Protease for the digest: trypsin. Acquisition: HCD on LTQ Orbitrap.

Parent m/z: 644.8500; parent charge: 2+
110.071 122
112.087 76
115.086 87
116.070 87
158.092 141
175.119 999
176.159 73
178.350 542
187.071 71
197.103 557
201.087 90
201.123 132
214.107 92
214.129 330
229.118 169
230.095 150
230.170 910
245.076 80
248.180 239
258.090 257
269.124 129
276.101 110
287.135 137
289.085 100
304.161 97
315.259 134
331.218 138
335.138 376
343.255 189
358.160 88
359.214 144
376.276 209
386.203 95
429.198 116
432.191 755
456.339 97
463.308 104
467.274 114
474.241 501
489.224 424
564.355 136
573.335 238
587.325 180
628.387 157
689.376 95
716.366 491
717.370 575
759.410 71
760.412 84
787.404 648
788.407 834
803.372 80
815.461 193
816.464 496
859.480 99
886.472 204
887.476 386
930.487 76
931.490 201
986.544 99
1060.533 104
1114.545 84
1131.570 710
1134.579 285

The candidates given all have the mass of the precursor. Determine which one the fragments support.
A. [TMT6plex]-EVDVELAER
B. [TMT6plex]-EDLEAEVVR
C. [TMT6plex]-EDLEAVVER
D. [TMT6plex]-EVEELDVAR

The answer is C. Matched b and y ion counts: 4 for A, 9 for B, 11 for C and 6 for D.

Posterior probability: 99%
Ion assignments: 112.09 (R-NH3 immonium), 158.09 (y1-NH3), 175.12 (y1), 230.17 (tag ion), 287.14 (y2-NH3), 304.16 (y2), 331.22 (a1), 358.16 (int DLE), 359.21 (b1), 386.20 (y3-NH3), 429.20 (int DLEA), 474.24 (b2), 573.34 (y5), 587.33 (b3), 716.37 (b4), 759.41 (a5), 787.40 (b5), 815.46 (y7), 886.47 (b6), 930.49 (y8)